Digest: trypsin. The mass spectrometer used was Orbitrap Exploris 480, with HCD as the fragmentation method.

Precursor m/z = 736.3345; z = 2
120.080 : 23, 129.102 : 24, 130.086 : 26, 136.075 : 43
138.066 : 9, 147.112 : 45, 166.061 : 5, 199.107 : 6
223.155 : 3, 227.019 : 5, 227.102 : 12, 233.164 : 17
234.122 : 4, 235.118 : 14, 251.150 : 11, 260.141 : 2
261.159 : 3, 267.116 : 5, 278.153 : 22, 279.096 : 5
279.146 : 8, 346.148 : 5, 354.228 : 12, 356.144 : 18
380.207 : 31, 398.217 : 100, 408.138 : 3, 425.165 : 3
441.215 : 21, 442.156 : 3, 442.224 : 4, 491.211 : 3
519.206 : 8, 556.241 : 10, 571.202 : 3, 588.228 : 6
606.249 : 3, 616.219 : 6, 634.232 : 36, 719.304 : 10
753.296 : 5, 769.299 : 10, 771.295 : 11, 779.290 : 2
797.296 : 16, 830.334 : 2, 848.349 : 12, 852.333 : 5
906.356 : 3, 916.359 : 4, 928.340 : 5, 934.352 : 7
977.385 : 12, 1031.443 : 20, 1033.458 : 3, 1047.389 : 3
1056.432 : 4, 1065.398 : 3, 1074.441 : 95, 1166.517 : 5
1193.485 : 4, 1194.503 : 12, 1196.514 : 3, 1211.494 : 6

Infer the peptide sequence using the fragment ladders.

The precursor at m/z 736.3345 with charge 2+ has a neutral mass of 1470.654 Da.

y fragments, read from the C-terminus, starting with one water and one proton (19.018):
y1 147.112: +128.094 = K
y2 278.153: +131.041 = M
y3 441.215: +163.062 = Y
y4 556.241: +115.026 = D
y5 719.304: +163.063 = Y
y6 848.349: +129.045 = E
y7 977.385: +129.036 = E
y8 1074.441: +97.056 = P
y9 1211.494: +137.053 = H
From the last y ion to the whole peptide (MH+): 260.17 = a gap that fits F + L/I (order open)

b-ion ladder, read starting at the N-terminus, from a single proton (1.007):
b2 261.159: +260.152 = a gap that fits F + L/I (order open)
b3 398.217: +137.058 = H
b 1031.443: +633.226 = an unresolved gap
b 1194.503: +163.060 = Y
Last b ion to MH+ minus water: 259.15 = a gap that fits K + M (order open)

Sequence with mass gaps: <gap 260.152>HPEEYDYMK.

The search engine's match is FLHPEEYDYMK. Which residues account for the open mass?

- FL: calculated 260.152, observed 260.152
Its calculated mass is 1470.649 Da, and the precursor gives 1470.654.

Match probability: 99%
Assigned peaks: 147.112 is y1 | 278.153 is y2 | 441.215 is y3 | 556.241 is y4 | 719.304 is y5 | 848.349 is y6 | 977.385 is y7 | 1074.441 is y8 | 1211.494 is y9 | 606.249 is y9^2+ | 261.159 is b2 | 398.217 is b3 | 1031.443 is b8 | 1194.503 is b9 | 129.102 is y1-H2O | 130.086 is y1-NH3 | 260.141 is y2-H2O | 830.334 is y6-H2O | 1056.432 is y8-H2O | 1193.485 is y9-H2O | 380.207 is b3-H2O | 233.164 is a2 | 1166.517 is a9 | 199.107 is PE-CO internal | 223.155 is LH-CO internal | 227.102 is PE internal | 235.118 is HP internal | 251.150 is LH internal | 279.096 is YD internal | 356.144 is PEE internal | 408.138 is EYD internal | 442.156 is YDY internal | 519.206 is PEEY internal | 571.202 is EYDY internal | 634.232 is PEEYD internal | 797.296 is PEEYDY internal | 120.080 is imm. F | 136.075 is imm. Y